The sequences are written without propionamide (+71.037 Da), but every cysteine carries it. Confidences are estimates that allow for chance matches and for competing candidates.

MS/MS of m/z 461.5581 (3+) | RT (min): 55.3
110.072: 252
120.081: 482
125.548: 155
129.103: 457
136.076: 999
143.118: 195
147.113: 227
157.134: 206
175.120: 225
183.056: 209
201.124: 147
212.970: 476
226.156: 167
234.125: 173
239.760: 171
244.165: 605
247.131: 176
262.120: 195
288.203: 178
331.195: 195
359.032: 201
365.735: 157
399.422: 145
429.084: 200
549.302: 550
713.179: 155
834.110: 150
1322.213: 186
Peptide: NFETNDLAFSPK (strong)
Modified residues: none
Molecular formula: C62H91N15O21
Precursor mass error: +0.8 ppm
Intensity explained: 40%
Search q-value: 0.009
Source protein: (S)-2-hydroxy-acid oxidase (HAO1, E1BC79)
Location: 185-196
Measured neutral mass: 1381.652 Da
Fragment assignments:
147.113: y1
244.165: y2
331.195: y3
549.302: y5
262.120: b2
129.103: y1-H2O
226.156: y2-H2O
234.125: a2
120.081: imm(F)

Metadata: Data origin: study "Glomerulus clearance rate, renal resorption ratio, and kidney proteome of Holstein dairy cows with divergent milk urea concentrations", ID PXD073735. Species sampled: Bos taurus. Proteolytic enzyme: trypsin. Instrument for these spectra: Q Exactive HF.